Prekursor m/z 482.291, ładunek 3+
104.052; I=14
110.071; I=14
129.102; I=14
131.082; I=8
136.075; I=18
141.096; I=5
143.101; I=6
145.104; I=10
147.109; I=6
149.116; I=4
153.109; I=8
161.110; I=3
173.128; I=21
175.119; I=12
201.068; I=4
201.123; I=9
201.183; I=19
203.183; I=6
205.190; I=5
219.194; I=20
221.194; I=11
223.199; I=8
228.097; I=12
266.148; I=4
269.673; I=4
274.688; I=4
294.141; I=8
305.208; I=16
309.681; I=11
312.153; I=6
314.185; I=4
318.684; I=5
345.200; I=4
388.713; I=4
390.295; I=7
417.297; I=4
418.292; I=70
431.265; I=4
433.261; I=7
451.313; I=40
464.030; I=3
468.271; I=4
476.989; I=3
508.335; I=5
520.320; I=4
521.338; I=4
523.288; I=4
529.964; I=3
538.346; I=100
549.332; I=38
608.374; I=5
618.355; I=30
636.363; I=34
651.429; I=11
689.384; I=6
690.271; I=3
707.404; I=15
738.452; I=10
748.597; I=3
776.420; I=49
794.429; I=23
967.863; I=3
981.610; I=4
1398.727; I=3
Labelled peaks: y_2 (538.346) | b_1 (418.292) | b_5-H2O (776.420) | y_1 (451.313) | b_2 (549.332) | b_3 (636.363) | b_3-H2O (618.355) | b_5 (794.429) | int SL-CO (173.128) | tag ion (305.208) | b_4 (707.404) | imm. M (104.052) | y_3 (651.429) | y_4 (738.452) | int SL (201.123) | a_1 (390.295) | b_4-H2O (689.384) | a_3 (608.374) | a_2 (521.338) | y_2++ (269.673)
Peptide matches: {"(+304.21)-LMSASLSK(+304.21)": "99%"}
Mods: an iTRAQ 8-plex tag on the N-terminus and an iTRAQ 8-plex tag on K8 | Elemental formula: C49[13C]14H113N15[15N]2O18S | Theoretical neutral mass: 1443.8581 Da | Explained intensity: 63% | Cleavages seen: 7 of 7 | Protein: KOW domain-containing protein (PTTT1_LOCUS48903, A0A8J9TMB3) | Residues: 29-36 | Protein's organism: Phaeodactylum tricornutum | Measured neutral mass: 1443.851 Da | Order taken from the database: none

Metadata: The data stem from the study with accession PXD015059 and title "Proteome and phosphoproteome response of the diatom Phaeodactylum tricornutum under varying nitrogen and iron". Sample species: Phaeodactylum tricornutum. Sample conditions: material: cells. Digestion of the proteins employed trypsin. Acquired on LTQ Orbitrap Velos.